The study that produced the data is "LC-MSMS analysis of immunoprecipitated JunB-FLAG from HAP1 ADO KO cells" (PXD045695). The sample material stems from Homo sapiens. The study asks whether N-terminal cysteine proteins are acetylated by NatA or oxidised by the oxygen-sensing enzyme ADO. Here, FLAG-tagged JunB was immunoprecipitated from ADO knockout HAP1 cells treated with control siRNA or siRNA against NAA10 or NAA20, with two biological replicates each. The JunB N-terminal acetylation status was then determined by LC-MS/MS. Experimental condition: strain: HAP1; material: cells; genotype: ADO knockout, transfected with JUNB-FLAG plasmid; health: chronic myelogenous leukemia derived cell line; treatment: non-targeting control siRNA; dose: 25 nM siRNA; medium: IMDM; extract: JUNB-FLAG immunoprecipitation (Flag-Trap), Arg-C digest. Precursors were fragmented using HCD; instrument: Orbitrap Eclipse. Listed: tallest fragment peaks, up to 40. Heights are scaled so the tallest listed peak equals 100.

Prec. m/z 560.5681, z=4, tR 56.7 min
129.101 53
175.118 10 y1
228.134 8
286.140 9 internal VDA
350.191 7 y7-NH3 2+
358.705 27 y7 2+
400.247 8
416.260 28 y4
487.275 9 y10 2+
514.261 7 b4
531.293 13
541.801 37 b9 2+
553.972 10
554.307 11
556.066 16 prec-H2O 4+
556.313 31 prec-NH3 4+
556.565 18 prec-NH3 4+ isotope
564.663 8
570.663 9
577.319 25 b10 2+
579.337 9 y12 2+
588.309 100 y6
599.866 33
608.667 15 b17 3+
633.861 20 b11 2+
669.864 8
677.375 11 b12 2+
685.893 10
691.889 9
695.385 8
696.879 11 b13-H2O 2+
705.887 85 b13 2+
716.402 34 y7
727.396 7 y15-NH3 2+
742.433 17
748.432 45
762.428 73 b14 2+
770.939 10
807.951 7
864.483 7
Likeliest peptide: REVERVVVDALSGLKGDLAGR (0.99)
Calculated monoisotopic mass: 2238.2444 Da | Error: -0.5 ppm | Bonds covered: 10 of 20 | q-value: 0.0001 | Observed mass: 2238.243 Da